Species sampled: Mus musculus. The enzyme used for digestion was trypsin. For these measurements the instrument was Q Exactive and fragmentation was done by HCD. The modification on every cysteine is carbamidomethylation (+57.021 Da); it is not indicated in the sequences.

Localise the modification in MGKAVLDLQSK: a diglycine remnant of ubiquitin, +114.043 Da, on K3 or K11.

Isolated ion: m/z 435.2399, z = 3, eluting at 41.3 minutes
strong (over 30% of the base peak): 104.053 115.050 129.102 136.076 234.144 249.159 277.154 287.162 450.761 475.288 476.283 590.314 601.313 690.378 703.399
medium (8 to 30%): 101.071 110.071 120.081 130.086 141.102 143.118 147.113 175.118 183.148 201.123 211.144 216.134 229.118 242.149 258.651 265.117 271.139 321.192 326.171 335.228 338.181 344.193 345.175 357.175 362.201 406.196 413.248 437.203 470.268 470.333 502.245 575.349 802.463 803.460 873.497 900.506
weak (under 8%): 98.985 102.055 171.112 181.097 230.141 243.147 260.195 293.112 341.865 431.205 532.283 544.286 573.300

y2 at 234.144, y5 at 590.314 and y6 at 703.399 can be explained by K3 but not by K11. The site turns out to be K3: MGK(gg)AVLDLQSK.

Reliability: 99%
Identified fragments: imm Q = 101.07; imm M = 104.05; y1-18 = 129.10; y1-17 = 130.09; y1 = 147.11; y2-18 = 216.13; y2 = 234.14; y3-18 = 344.19; y3-17 = 345.18; internal DLQ = 357.18; y3 = 362.20; internal K(gg)AV = 413.25; b3 = 431.21; y4 = 475.29; b4 = 502.25; y5 = 590.31; b5 = 601.31; y6 = 703.40; y7 = 802.46; y8 = 873.50